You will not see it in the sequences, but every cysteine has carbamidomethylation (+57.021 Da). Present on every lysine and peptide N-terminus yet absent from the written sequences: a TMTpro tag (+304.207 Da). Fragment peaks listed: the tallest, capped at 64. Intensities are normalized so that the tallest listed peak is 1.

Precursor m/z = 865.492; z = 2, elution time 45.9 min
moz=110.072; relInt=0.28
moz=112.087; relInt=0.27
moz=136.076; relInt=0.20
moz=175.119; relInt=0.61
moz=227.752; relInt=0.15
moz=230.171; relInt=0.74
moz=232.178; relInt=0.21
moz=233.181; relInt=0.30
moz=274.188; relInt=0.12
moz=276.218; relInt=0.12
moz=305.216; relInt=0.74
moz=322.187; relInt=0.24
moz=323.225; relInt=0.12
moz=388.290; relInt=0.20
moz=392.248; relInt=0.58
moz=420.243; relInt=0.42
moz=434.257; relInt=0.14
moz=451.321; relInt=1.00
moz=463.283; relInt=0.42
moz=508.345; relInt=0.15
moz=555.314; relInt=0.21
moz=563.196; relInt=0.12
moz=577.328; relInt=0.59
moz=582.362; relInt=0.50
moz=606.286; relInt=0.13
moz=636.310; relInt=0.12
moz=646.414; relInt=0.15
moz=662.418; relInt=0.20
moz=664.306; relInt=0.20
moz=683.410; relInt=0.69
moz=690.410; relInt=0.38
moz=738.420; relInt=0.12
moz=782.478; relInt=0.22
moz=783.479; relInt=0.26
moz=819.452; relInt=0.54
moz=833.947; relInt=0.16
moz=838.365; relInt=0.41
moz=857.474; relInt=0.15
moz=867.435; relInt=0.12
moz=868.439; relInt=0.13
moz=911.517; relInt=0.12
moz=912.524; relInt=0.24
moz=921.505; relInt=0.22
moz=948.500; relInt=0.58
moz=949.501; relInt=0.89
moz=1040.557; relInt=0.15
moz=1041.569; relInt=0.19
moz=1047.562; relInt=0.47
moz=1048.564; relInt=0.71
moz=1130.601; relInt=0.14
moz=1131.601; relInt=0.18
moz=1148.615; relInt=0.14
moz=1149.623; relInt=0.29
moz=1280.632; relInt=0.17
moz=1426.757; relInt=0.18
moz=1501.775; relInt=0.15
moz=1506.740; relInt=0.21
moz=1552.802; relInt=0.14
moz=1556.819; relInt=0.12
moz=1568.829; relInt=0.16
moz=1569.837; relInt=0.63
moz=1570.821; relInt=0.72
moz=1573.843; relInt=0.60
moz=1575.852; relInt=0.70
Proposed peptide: SANLEEVTMK
Reliability: secure, 99%
Other possibilities: none close
Backbone bonds with an ion: 9 of 9; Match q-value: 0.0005; From protein: Protein DEK (DEK, P35659); Species: Homo sapiens; Peptide ends: one end was not made by the enzyme
Ion assignments: y1 = 451.321, y2 = 582.362, y3 = 683.410, y4 = 782.478, y5 = 911.517, y6 = 1040.557, b1 = 392.248, b2 = 463.283, b3 = 577.328, b4 = 690.410, b5 = 819.452, b6 = 948.500, b7 = 1047.562, b8 = 1148.615, b8-H2O = 1130.601, b8-NH3 = 1131.601, a4 = 662.418, cleaved tag = 305.216

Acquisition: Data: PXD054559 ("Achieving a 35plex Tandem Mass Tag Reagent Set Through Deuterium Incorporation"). The sample under study is from Homo sapiens. Experimental condition: material: cells. Peptides were produced with trypsin as the protease. Method used for fragmentation: HCD.